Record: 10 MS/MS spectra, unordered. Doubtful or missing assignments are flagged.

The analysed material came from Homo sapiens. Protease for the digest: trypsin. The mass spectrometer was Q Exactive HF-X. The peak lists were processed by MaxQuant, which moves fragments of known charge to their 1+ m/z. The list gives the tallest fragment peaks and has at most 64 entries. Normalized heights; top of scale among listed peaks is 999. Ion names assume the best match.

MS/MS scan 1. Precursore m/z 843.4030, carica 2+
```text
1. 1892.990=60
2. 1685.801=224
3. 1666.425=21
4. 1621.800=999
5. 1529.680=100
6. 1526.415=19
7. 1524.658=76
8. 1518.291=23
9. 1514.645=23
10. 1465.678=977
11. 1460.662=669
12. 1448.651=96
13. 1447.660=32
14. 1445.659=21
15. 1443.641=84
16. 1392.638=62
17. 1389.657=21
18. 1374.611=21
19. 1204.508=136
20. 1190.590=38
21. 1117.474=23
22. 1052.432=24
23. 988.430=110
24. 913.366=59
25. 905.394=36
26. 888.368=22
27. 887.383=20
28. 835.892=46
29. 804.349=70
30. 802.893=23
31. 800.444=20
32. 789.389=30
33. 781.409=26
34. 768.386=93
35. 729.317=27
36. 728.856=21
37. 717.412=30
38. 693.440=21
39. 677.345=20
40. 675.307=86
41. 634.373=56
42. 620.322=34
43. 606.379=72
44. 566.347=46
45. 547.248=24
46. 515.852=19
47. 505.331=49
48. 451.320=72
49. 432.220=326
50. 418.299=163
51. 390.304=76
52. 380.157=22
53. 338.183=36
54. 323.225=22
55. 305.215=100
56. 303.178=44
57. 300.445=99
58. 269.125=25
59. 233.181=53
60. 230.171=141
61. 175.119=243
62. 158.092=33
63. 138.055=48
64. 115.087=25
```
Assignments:
175.12 → y1 +R
303.18 → y2 +Q
432.22 → y3 +Q[Deamidated]
547.25 → y4 +D
675.31 → y5 +Q
804.35 → y6 +E
905.39 → y7 +T
1052.43 → y8 +M[Oxidation]
418.30 → b1 +[TMTpro]-L
505.33 → b2 +S
634.37 → b3 +E
781.41 → b4 +M[Oxidation]
158.09 → y1-17
887.38 → y7-18
888.37 → y7-17
988.43 → y8-64
1117.47 → y9-64
1204.51 → y10-64
717.41 → b4-64
1190.59 → b8-64
390.30 → a1
606.38 → a3
1685.80 → p
305.22 → tag ion
Leading candidate: [TMTpro]-LSEM[Oxidation]TEQDQ[Deamidated]QR
Chance of being right: 95%
PTMs: a TMTpro tag on the N-terminus, oxidation on M4 and deamidation on Q9
Mass error: +0.9 ppm
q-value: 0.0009
Precursor neutral mass: 1684.791 Da
Residues the ladder does not order: none

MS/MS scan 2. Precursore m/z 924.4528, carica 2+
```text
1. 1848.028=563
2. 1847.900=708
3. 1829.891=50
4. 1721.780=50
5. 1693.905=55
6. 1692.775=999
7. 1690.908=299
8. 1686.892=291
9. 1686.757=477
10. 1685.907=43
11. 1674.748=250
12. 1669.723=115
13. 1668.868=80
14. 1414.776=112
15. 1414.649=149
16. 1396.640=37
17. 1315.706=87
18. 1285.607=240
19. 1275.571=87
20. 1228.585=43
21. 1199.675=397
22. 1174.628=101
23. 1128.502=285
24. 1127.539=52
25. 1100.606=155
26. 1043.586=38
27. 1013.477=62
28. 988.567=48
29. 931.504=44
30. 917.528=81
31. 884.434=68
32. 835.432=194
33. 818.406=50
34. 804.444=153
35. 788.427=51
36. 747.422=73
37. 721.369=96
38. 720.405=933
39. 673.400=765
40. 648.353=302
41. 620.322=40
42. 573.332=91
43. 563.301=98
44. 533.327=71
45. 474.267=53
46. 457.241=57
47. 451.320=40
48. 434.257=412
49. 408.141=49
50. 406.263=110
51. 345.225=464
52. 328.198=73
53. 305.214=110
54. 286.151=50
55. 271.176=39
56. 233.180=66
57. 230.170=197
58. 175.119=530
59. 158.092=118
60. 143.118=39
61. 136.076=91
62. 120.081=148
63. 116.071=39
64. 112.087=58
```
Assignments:
175.12 → y1 +R
345.23 → y3 +GL
474.27 → y4 +E
573.33 → y5 +V
720.41 → y6 +F
835.43 → y7 +D
1127.54 → y9 +YE
1228.59 → y10 +T
1285.61 → y11 +G
1414.65 → y12 +Q[Deamidated]
434.26 → b1 +[TMTpro]-E
563.30 → b2 +Q[Deamidated]
620.32 → b3 +G
721.37 → b4 +T
884.43 → b5 +Y
1013.48 → b6 +E
1128.50 → b7 +D
1275.57 → b8 +F
158.09 → y1-17
271.18 → y2-17
328.20 → y3-17
457.24 → y4-17
818.41 → y7-17
1396.64 → y12-18
406.26 → a1
1847.90 → p
408.14 → internal-YED
112.09 → immonium R-17
120.08 → immonium F
136.08 → immonium Y
305.21 → tag ion
Leading candidate: [TMTpro]-EQ[Deamidated]GTYEDFVEGLR
Chance of being right: 99%
PTMs: a TMTpro tag on the N-terminus and deamidation on Q2
Mass error: +0.0 ppm
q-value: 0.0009
Precursor neutral mass: 1846.891 Da
Residues the ladder does not order: G11-L12

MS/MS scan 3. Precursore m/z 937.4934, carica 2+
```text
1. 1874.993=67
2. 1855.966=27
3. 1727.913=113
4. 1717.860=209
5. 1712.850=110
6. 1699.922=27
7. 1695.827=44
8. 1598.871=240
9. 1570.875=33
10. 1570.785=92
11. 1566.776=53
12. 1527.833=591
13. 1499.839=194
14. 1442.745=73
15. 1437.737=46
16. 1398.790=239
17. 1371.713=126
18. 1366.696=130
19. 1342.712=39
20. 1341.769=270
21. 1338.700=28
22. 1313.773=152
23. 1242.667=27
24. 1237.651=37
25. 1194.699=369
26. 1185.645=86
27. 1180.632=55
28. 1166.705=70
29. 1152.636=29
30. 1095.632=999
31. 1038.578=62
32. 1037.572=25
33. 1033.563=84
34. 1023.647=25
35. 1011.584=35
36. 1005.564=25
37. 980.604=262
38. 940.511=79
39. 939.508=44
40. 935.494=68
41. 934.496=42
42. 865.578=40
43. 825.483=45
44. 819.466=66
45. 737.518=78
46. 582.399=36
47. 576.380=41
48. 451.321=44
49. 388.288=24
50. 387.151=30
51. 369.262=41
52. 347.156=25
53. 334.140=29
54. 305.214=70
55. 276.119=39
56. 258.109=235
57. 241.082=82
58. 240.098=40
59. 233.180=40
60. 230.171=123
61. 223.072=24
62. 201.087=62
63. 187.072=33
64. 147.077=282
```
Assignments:
147.08 → y1 +Q
276.12 → y2 +E
347.16 → y3 +A
737.52 → b1 +[TMTpro]-K[TMTpro]
865.58 → b2 +Q
980.60 → b3 +N[Deamidated]
1095.63 → b4 +D
1194.70 → b5 +V
1341.77 → b6 +F
1398.79 → b7 +G
1527.83 → b8 +E
1598.87 → b9 +A
1727.91 → b10 +E
258.11 → y2-18
1166.71 → a5
1313.77 → a6
1499.84 → a8
1570.88 → a9
1699.92 → a10
187.07 → internal-GE
201.09 → internal-EA
334.14 → internal-FGE
387.15 → internal-GEAE
305.21 → tag ion
Leading candidate: [TMTpro]-K[TMTpro]QN[Deamidated]DVFGEAEQ
Chance of being right: 98%
PTMs: a TMTpro tag on the N-terminus, a TMTpro tag on K1 and deamidation on N3
Mass error: +0.4 ppm
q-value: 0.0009
Precursor neutral mass: 1872.972 Da
Residues the ladder does not order: none

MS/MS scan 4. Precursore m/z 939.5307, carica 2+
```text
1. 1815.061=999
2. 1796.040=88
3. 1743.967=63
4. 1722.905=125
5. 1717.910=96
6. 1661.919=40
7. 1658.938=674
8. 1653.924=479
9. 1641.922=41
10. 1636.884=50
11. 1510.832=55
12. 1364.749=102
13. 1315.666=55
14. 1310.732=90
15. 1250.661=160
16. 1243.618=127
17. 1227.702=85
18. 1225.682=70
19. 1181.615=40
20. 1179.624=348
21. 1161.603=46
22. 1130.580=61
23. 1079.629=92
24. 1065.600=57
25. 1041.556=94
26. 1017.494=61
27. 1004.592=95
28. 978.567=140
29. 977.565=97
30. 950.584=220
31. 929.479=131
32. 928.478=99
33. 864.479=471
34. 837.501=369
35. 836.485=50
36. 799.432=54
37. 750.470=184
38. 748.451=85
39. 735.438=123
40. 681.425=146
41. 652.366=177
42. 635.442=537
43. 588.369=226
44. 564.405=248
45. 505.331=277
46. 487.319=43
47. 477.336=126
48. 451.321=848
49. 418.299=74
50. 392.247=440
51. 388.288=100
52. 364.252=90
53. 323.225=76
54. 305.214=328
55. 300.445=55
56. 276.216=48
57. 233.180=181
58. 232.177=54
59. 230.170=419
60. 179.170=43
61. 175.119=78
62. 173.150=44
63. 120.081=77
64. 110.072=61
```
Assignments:
451.32 → y1 +K[TMTpro]
564.41 → y2 +L
635.44 → y3 +A
750.47 → y4 +D
837.50 → y5 +S
950.58 → y6 +I
1079.63 → y7 +E
392.25 → b1 +[TMTpro]-S
505.33 → b2 +L
652.37 → b3 +M[Oxidation]
799.43 → b4 +F
928.48 → b5 +E
1041.56 → b6 +I
1243.62 → b8 +SD
487.32 → b2-18
588.37 → b3-64
735.44 → b4-64
864.48 → b5-64
977.57 → b6-64
1179.62 → b8-64
1250.66 → b9-64
364.25 → a1
477.34 → a2
120.08 → immonium F
305.21 → tag ion
Leading candidate: [TMTpro]-SLM[Oxidation]FEISDALK[TMTpro]
Chance of being right: 99%
PTMs: a TMTpro tag on the N-terminus, oxidation on M3 and a TMTpro tag on K11
Mass error: +0.2 ppm
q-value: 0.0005
Precursor neutral mass: 1877.047 Da
Peptide ends: one end was not made by the enzyme
Residues the ladder does not order: none

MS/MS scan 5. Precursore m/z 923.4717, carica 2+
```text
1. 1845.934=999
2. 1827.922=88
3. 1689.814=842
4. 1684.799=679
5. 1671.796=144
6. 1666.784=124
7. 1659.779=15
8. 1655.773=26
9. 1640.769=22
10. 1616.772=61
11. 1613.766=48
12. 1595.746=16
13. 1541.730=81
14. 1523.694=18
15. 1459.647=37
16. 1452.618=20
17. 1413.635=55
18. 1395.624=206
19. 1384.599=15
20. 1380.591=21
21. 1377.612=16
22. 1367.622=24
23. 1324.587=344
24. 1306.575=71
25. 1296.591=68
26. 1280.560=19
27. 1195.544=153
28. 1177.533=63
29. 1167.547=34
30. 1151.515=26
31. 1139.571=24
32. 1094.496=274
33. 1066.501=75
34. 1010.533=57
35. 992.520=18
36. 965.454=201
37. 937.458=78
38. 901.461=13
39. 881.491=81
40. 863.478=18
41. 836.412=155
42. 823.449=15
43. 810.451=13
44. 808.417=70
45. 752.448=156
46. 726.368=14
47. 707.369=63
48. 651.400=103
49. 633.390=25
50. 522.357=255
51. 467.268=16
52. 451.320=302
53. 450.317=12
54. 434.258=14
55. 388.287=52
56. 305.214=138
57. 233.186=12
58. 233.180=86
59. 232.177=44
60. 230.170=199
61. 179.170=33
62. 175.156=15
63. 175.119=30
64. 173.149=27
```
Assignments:
451.32 → y1 +K[TMTpro]
522.36 → y2 +A
651.40 → y3 +E
752.45 → y4 +T
881.49 → y5 +E
1010.53 → y6 +E
1139.57 → y7 +E
707.37 → b3 +[TMTpro]-E[Dehydrated]QY
836.41 → b4 +E
965.45 → b5 +E
1094.50 → b6 +E
1195.54 → b7 +T
1324.59 → b8 +E
1395.62 → b9 +A
633.39 → y3-18
863.48 → y5-18
992.52 → y6-18
1177.53 → b7-18
1306.58 → b8-18
1377.61 → b9-18
808.42 → a4
937.46 → a5
1066.50 → a6
1167.55 → a7
1296.59 → a8
1367.62 → a9
1845.93 → p
305.21 → tag ion
Leading candidate: [TMTpro]-E[Dehydrated]QYEEETEAK[TMTpro]
Chance of being right: 35%
Alternatives: [TMTpro]-EQYE[Dehydrated]EETEAK[TMTpro] (5%); other (60%)
The site of the modification is ambiguous.
Precursor neutral mass: 1844.929 Da

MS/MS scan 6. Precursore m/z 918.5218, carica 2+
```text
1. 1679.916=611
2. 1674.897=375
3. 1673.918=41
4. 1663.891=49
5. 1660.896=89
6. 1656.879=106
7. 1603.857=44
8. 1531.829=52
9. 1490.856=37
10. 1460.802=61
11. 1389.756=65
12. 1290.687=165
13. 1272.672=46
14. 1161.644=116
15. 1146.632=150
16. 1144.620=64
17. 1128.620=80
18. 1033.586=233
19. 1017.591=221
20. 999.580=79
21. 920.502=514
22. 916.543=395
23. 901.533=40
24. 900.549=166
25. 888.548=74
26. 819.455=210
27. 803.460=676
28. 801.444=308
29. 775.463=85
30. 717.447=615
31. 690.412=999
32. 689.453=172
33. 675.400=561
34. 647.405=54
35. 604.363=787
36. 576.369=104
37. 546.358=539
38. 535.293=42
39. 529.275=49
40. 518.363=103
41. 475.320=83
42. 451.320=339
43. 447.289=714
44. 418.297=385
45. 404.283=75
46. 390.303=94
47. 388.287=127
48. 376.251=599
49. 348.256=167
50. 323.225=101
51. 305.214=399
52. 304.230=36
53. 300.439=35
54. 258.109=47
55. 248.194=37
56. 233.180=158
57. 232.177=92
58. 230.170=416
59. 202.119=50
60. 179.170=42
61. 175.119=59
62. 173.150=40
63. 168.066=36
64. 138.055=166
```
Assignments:
451.32 → y1 +K[TMTpro]
690.41 → y3 +E[Dehydrated]Q
819.46 → y4 +E
920.50 → y5 +T
1033.59 → y6 +L
1161.64 → y7 +Q
1290.69 → y8 +E
1389.76 → y9 +V
1460.80 → y10 +A
376.25 → b1 +[TMTpro]-A
447.29 → b2 +A
546.36 → b3 +V
675.40 → b4 +E
803.46 → b5 +Q
916.54 → b6 +L
1017.59 → b7 +T
1146.63 → b8 +E
801.44 → y4-18
1144.62 → y7-17
1272.67 → y8-18
999.58 → b7-18
1128.62 → b8-18
348.26 → a1
518.36 → a3
647.41 → a4
775.46 → a5
888.55 → a6
258.11 → internal-EQ
305.21 → tag ion
Leading candidate: [TMTpro]-AAVEQLTEE[Dehydrated]QK[TMTpro]
Chance of being right: 90%
PTMs: a TMTpro tag on the N-terminus, dehydration on E9 and a TMTpro tag on K11
Mass error: +0.3 ppm
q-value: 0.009
Precursor neutral mass: 1835.029 Da
Residues the ladder does not order: E9-Q10

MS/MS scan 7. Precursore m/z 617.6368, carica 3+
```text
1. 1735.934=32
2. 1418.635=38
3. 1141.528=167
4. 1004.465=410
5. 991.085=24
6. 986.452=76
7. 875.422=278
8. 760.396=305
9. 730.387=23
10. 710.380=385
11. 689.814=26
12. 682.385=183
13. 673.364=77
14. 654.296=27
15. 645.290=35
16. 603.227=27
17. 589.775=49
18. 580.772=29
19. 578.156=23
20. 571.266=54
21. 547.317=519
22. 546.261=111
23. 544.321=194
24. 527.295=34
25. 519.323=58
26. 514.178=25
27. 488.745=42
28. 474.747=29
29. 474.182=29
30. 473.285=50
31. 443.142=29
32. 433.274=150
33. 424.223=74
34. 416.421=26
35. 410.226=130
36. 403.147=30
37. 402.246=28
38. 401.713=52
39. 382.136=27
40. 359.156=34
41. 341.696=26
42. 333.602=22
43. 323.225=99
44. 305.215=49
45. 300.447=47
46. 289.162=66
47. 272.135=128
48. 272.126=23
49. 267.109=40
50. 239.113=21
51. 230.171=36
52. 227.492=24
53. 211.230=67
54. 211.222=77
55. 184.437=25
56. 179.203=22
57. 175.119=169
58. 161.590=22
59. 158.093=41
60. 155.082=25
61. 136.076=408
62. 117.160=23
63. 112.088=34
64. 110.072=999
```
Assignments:
175.12 → y1 +R
289.16 → y2 +N
402.25 → y3 +I
473.29 → y4 +A
544.32 → y5 +A
673.36 → y6 +E
760.40 → y7 +S
875.42 → y8 +D
1004.47 → y9 +Q[Deamidated]
1141.53 → y10 +H
571.27 → y10(2+)
1418.64 → y12 +NY
433.27 → b1 +[TMTpro]-Q
547.32 → b2 +N
710.38 → b3 +Y
424.22 → b4(2+) +H
488.75 → b5(2+) +Q[Deamidated]
546.26 → b6(2+) +D
589.78 → b7(2+) +S
654.30 → b8(2+) +E
689.81 → b9(2+) +A
158.09 → y1-17
272.14 → y2-17
527.30 → y5-17
986.45 → y9-18
580.77 → b7-18(2+)
645.29 → b8-18(2+)
519.32 → a2
682.39 → a3
239.11 → internal-HQ[Deamidated]-28
267.11 → internal-HQ[Deamidated]
272.13 → internal-EAA
359.16 → internal-SEAA
382.14 → internal-HQ[Deamidated]D
403.15 → internal-DSEA
110.07 → immonium H
112.09 → immonium R-17
136.08 → immonium Y
305.22 → tag ion
Leading candidate: [TMTpro]-QNYHQ[Deamidated]DSEAAINR
Chance of being right: 99%
PTMs: a TMTpro tag on the N-terminus and deamidation on Q5
Mass error: +0.3 ppm
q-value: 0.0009
Precursor neutral mass: 1849.889 Da
Residues the ladder does not order: none

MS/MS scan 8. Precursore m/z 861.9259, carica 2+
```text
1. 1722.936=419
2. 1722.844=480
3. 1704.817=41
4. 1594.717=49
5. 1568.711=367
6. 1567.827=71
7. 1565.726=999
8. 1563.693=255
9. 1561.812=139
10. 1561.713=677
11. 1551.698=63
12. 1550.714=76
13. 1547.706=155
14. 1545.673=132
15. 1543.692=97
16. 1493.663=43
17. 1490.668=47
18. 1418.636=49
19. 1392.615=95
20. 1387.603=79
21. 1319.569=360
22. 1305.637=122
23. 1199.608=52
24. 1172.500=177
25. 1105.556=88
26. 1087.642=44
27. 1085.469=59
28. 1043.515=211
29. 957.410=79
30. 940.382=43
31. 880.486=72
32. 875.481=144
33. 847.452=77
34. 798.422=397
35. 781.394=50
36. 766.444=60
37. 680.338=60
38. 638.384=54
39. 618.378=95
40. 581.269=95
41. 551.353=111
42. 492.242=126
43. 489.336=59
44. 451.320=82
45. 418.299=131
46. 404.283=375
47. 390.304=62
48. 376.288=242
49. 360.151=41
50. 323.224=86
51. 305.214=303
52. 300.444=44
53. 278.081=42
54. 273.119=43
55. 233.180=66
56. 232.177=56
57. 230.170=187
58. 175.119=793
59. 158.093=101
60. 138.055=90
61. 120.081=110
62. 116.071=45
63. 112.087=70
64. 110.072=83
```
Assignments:
175.12 → y1 +R
581.27 → y5
680.34 → y6 +V
957.41 → y8 +NM[Dioxidation]
1085.47 → y9 +Q
1172.50 → y10 +S
1319.57 → y11 +F
404.28 → b1 +[TMTpro]-V
551.35 → b2 +F
638.38 → b3 +S
766.44 → b4 +Q
880.49 → b5 +N
1043.52 → b6 +M[Dioxidation]
1199.61 → b8 +VG
158.09 → y1-17
273.12 → y2-17
360.15 → y3-17
940.38 → y8-17
376.29 → a1
1722.84 → p
112.09 → immonium R-17
120.08 → immonium F
305.21 → tag ion
Leading candidate: [TMTpro]-VFSQNM[Dioxidation]VGFSDR
Chance of being right: 90%
PTMs: a TMTpro tag on the N-terminus and dioxidation on M6
Mass error: +0.3 ppm
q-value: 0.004
Precursor neutral mass: 1721.837 Da
Residues the ladder does not order: F9-D11

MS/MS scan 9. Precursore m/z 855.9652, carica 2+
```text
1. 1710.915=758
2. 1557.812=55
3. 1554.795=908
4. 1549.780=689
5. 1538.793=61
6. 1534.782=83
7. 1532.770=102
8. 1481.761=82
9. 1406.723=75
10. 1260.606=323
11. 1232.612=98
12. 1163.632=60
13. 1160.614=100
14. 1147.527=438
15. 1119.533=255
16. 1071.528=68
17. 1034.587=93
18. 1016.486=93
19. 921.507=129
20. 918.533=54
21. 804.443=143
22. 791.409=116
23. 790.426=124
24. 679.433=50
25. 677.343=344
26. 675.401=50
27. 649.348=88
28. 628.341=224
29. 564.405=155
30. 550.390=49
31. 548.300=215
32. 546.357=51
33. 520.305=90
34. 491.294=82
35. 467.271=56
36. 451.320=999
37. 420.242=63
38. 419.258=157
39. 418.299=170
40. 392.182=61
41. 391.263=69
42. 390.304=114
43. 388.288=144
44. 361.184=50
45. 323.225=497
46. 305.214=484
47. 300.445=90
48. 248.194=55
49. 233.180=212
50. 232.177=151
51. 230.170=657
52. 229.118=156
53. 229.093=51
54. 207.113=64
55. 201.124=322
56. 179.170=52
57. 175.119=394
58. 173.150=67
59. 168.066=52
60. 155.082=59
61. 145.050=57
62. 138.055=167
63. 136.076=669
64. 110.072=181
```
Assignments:
451.32 → y1 +K[TMTpro]
564.41 → y2 +I
921.51 → y5 +D[Dehydrated]EM
1034.59 → y6 +I
1163.63 → y7 +E
419.26 → b1 +[TMTpro]-N
548.30 → b2 +E
677.34 → b3 +E
790.43 → b4 +I
1016.49 → b6 +D[Dehydrated]E
1147.53 → b7 +M
1260.61 → b8 +I
391.26 → a1
520.31 → a2
649.35 → a3
1119.53 → a7
1232.61 → a8
1710.92 → p
305.21 → tag ion
Leading candidate: [TMTpro]-NEEID[Dehydrated]EMIK[TMTpro]
Chance of being right: 55%
Alternatives: [TMTpro]-NEEIDE[Dehydrated]MIK[TMTpro] (30%)
The site of the modification is ambiguous.
Precursor neutral mass: 1709.916 Da

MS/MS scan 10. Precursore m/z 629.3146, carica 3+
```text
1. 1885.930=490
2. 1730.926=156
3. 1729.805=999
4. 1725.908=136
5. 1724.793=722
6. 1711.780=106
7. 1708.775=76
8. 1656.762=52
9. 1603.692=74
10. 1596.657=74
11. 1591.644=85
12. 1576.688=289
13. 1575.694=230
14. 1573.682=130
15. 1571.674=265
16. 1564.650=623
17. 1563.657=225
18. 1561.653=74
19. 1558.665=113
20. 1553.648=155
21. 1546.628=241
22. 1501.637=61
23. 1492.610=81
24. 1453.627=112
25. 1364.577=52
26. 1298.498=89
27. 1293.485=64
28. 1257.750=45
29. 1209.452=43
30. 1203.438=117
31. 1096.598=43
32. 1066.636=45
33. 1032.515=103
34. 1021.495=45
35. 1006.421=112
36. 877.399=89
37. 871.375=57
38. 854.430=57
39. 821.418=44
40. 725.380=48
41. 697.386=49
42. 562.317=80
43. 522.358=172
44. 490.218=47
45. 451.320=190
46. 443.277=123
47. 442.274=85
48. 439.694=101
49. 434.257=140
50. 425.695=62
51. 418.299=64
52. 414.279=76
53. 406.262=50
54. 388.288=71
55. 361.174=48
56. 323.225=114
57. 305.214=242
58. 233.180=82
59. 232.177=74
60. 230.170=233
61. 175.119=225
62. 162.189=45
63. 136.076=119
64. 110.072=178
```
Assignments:
451.32 → y1 +K[TMTpro]
522.36 → y2 +A
1032.52 → y6
434.26 → b1 +[TMTpro]-E
562.32 → b2 +Q
725.38 → b3 +Y
854.43 → b4 +E
1364.58 → b8
406.26 → a1
697.39 → a3
1885.93 → p
136.08 → immonium Y
305.21 → tag ion
Leading candidate: [TMTpro]-EQYEEETEAK[TMTpro] + a sodium ion in place of a proton (+21.982 Da) (site open)
Chance of being right: 40%
Alternatives: other (60%)
Precursor neutral mass: 1884.922 Da